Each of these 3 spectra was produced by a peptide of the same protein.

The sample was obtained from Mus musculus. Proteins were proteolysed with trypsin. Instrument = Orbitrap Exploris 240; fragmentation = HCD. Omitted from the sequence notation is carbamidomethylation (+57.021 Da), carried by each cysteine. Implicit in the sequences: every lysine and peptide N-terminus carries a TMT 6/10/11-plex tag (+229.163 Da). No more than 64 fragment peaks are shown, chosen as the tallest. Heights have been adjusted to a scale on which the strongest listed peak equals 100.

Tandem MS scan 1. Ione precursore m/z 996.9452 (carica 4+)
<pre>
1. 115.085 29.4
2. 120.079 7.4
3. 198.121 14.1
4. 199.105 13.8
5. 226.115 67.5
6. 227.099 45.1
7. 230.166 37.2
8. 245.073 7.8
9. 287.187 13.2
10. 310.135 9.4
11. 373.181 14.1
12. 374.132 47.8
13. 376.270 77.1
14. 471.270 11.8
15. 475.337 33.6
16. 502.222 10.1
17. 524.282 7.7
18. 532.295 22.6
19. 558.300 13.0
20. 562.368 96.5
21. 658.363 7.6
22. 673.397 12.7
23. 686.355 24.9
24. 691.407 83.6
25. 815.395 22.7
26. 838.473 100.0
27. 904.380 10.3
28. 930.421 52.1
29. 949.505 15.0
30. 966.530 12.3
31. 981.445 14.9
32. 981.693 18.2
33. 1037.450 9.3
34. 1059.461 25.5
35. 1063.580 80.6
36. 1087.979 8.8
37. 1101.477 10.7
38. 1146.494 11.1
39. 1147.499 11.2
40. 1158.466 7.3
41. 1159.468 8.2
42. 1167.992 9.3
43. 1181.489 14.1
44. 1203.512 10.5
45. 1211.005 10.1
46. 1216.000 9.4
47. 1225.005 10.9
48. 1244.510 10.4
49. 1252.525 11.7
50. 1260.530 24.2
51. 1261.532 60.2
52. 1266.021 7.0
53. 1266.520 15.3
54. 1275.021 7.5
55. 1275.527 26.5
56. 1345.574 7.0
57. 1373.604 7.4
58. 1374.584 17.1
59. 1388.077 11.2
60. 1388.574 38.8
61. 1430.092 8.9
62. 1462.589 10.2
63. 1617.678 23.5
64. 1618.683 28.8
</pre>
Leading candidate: GPSSQEDESGGLEDSPDRGACSTPEM[Oxidation]PQFESVK (confidence 99%)
Peak identities: 120.079 (Imm-F), 198.121 (internal-PQ-CO), 199.105 (internal-TP), 226.115 (internal-PQ), 227.099 (internal-PE), 230.166 (whole tag), 245.073 (internal-ED), 287.187 (b1), 373.181 (internal-PQF), 374.132 (internal-PEM[Oxidation]), 376.270 (y1), 471.270 (b3), 475.337 (y2), 502.222 (internal-PQFE), 532.295 (y7++), 558.300 (b4), 562.368 (y3), 658.363 (a5), 673.397 (y4-H2O), 686.355 (b5), 691.407 (y4), 815.395 (b6), 838.473 (y5), 930.421 (b7), 949.505 (y6-NH3), 966.530 (y6), 1059.461 (b8), 1063.580 (y7), 1146.494 (b9), 1147.499 (b9 isotope), 1203.512 (b10), 1216.000 (b22-NH3++), 1260.530 (b11), 1266.021 (b23-H2O++), 1266.520 (b23-NH3++), 1275.021 (b23++), 1373.604 (b12), 1388.077 (b25++), 1617.678 (b14), 1618.683 (b14 isotope)

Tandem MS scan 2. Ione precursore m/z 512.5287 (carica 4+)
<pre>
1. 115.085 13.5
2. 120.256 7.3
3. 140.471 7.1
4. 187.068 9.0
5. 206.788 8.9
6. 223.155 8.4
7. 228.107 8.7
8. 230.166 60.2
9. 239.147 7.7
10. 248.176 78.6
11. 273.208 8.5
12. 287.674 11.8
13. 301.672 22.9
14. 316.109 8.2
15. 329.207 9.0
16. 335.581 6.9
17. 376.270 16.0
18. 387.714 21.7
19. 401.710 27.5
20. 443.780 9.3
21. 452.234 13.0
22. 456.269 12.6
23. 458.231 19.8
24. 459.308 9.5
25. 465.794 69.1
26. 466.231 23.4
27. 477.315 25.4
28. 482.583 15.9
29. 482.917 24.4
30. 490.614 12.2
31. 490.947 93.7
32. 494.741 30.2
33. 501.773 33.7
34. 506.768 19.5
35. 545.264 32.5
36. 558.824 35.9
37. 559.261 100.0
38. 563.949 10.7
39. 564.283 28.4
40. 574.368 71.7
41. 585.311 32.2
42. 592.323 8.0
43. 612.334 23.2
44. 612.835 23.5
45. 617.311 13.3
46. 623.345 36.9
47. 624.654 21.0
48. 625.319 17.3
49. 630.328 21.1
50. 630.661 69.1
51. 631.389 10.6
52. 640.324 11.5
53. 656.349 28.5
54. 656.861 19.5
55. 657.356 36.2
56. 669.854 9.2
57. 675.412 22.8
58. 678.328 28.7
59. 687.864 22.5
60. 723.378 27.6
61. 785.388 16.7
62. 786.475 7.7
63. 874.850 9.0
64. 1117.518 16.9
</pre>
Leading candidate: RSEAEEGEVRTPTK (confidence 99%)
Peak identities: 187.068 (internal-EG), 230.166 (whole tag), 301.672 (b3++), 316.109 (internal-EEG), 329.207 (y4-H2O++), 376.270 (y1), 401.710 (b5++), 456.269 (b2-NH3), 458.231 (b10+++), 459.308 (y2-H2O), 465.794 (y6++), 466.231 (b6++), 477.315 (y2), 494.741 (b7++), 558.824 (y8++), 559.261 (b8++), 574.368 (y3), 585.311 (b3-NH3), 623.345 (y9++), 656.349 (b4-NH3), 675.412 (y4), 678.328 (b10-NH3++), 687.864 (y10++), 723.378 (y11++), 785.388 (b5-NH3), 1117.518 (b8)

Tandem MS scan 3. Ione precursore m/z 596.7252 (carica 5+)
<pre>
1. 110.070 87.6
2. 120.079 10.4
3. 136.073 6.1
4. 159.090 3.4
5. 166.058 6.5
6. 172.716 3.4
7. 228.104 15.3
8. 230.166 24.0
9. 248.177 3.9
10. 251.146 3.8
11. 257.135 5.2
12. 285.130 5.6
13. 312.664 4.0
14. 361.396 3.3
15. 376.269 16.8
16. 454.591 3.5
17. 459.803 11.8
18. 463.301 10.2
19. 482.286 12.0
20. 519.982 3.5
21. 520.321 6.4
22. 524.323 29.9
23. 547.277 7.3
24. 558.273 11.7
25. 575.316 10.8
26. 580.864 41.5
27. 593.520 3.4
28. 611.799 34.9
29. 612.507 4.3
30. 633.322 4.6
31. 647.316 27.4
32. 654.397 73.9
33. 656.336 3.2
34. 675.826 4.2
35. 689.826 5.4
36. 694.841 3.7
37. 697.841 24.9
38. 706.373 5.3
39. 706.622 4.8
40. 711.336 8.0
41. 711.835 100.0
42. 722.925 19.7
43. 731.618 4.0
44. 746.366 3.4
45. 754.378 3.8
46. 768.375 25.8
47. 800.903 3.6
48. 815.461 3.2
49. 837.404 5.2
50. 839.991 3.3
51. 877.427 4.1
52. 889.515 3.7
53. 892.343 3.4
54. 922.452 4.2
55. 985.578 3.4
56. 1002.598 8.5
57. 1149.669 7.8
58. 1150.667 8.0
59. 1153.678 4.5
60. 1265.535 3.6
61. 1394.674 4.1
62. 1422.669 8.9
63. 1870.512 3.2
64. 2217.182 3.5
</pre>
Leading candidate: TYRGMTPGEAEIHFLENAKK (confidence 99%)
Peak identities: 110.070 (Imm-H), 120.079 (Imm-F), 136.073 (Imm-Y), 230.166 (whole tag), 251.146 (internal-IH), 257.135 (internal-HF-CO), 285.130 (internal-HF), 376.269 (y1), 459.803 (y4++), 482.286 (y8+++), 519.982 (y9+++), 520.321 (y9+++ isotope), 524.323 (y5++), 547.277 (b8++), 558.273 (b13+++), 580.864 (y6++), 611.799 (b9++), 647.316 (b10++), 654.397 (y7++), 711.835 (b11++), 722.925 (y8++), 768.375 (b12++), 922.452 (b6-NH3), 1394.674 (a11), 1422.669 (b11)

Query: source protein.
Band 4.1-like protein 1 (Epb41l1, Q9Z2H5).

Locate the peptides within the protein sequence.
TYRGMTPGEAEIHFLENAKK (260-279), RSEAEEGEVRTPTK (465-478), GPSSQEDESGGLEDSPDRGACSTPEMPQFESVK (663-695).

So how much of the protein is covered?
67 of 879 residues covered (8%).